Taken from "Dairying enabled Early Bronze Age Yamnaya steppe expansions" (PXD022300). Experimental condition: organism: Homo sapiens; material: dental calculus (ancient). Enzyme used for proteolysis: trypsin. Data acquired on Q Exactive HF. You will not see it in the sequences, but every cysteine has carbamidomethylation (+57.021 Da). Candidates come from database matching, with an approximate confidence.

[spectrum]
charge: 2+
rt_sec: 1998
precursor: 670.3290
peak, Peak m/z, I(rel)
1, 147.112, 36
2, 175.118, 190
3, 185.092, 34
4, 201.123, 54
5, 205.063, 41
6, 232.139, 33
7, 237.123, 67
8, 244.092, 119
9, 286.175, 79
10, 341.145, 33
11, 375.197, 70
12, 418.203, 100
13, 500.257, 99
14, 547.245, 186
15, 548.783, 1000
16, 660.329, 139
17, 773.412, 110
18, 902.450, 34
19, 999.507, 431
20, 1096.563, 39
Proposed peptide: AGDPPQ[Deamidated]LIGDAER
Match confidence: 99%
Elemental formula: C56H90N16O22
Error: +1.4 ppm
Explained intensity: 85%
Precursor neutral mass: 1338.643 Da
Fragment matches:
- 548.783: y10 2+
- 999.507: y9
- 175.118: y1
- 547.245: y5
- 660.329: y6
- 244.092: b3
- 773.412: y7
- 500.257: y9 2+
- 375.197: y3
- 1096.563: y10
- 902.450: y8
- 341.145: b4